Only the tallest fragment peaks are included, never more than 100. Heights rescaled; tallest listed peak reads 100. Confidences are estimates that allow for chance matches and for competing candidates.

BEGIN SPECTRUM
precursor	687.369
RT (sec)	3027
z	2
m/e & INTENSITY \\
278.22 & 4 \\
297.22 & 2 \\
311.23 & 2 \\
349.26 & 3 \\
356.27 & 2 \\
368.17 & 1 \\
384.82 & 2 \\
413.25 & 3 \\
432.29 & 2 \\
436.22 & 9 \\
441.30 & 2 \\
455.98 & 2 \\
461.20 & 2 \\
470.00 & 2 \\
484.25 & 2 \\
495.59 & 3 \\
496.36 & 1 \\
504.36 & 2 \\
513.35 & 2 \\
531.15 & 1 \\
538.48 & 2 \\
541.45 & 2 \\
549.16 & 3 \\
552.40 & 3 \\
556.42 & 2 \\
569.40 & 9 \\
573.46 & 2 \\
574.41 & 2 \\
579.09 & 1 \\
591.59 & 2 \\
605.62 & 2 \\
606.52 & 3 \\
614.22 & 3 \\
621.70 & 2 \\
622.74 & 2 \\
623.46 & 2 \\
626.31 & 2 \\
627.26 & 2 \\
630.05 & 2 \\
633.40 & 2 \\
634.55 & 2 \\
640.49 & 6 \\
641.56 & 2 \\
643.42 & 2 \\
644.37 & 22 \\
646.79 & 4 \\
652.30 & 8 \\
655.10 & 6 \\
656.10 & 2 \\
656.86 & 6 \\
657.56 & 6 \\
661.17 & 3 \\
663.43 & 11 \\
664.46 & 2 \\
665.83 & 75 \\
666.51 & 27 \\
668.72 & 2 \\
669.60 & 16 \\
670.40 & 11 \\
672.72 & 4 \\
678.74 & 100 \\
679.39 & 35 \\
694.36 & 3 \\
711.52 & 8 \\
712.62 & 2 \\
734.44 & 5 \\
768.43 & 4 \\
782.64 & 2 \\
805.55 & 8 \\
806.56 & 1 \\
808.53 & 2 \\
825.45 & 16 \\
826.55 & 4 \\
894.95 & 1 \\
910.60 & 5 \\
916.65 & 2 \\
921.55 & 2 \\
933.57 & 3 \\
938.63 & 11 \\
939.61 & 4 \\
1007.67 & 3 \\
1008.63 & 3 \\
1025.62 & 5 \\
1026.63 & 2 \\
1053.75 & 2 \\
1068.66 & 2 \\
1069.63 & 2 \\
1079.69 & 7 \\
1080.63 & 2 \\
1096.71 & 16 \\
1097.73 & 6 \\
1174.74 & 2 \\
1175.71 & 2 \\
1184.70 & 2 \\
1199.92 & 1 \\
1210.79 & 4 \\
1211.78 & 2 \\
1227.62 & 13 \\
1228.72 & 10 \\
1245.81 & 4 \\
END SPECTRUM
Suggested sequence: (carb)-RQLQAAGGISAMK 0.85
Elemental formula: C56H100N20O18S; Calculated monoisotopic mass: 1372.7245 Da; Explained intensity: 47%; Bonds covered: 10 of 12; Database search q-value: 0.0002; Source protein: Cell division protein FtsZ (ftsZ, P17865); Order taken from the database: R1-L3
Annotated peaks: [(278.22, "y2"), (349.26, "y3"), (436.22, "y4"), (441.30, "b3"), (552.40, "b4-17"), (569.40, "b4"), (623.46, "b5-17"), (640.49, "b5"), (641.56, "b5+i"), (663.43, "y7"), (664.46, "y7+i"), (678.74, "p-18^2"), (694.36, "b6-17"), (711.52, "b6"), (712.62, "b6+i"), (734.44, "y8"), (768.43, "b7"), (805.55, "y9"), (806.56, "y9+i"), (825.45, "b8"), (826.55, "b8+i"), (910.60, "a9"), (921.55, "b9-17"), (933.57, "y10"), (938.63, "b9"), (939.61, "b9+i"), (1007.67, "b10-18"), (1025.62, "b10"), (1026.63, "b10+i"), (1079.69, "b11-17"), (1080.63, "b11-17+i"), (1096.71, "b11"), (1097.73, "b11+i"), (1227.62, "b12"), (1228.72, "b12+i")]

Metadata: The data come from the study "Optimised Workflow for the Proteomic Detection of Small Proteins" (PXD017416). Taxon: Bacillus subtilis subsp. subtilis str. 168. Experimental condition: strain: 168 trp+; material: cells; extract: Lys-C digest; method: LTQ Orbitrap Elite, CID. Fragmented by CID. MS2 resolution: low (0.5 m/z tolerance).